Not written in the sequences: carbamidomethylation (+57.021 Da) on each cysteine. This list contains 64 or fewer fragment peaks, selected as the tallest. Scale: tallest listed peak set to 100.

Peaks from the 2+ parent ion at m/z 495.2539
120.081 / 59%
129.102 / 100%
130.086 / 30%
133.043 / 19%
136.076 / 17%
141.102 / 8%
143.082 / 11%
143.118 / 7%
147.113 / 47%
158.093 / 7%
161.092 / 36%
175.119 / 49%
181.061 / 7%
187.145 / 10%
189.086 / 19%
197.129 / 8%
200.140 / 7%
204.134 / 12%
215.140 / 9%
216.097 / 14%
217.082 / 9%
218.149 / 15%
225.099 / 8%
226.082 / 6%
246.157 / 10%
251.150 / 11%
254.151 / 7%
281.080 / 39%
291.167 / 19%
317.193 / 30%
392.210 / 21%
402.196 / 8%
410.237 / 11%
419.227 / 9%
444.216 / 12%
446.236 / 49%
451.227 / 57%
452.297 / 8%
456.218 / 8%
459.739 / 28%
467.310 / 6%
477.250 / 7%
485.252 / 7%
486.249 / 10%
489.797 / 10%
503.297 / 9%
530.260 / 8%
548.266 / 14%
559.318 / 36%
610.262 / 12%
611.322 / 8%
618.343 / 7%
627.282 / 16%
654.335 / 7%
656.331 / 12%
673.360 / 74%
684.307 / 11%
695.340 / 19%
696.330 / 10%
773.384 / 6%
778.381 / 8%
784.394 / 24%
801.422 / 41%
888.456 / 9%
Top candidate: TSQNLEAAR
Confidence: 0.99
Other candidates: -
Modifications: none
Theoretical neutral mass: 988.4938 Da
Error: -0.5 ppm
Matched intensity: 35%
Cleavages seen: 8 of 8
Observed mass: 988.493 Da
Assignments: y1-NH3 = 158.09 | a2 = 161.09 | y1 = 175.12 | b2 = 189.09 | y2 = 246.16 | y3 = 317.19 | y7-H2O 2+ = 392.21 | y4 = 446.24 | parent-H2O 2+ = 486.25 | y5 = 559.32 | y6-NH3 = 656.33 | y6 = 673.36 | y7-NH3 = 784.39 | y7 = 801.42 | y8 = 888.46

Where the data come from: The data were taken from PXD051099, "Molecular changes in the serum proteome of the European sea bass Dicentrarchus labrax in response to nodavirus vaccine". Organism(s): Dicentrarchus labrax. Sample conditions: material: blood serum. Proteins were digested with trypsin. The mass spectrometer was Orbitrap Exploris 480.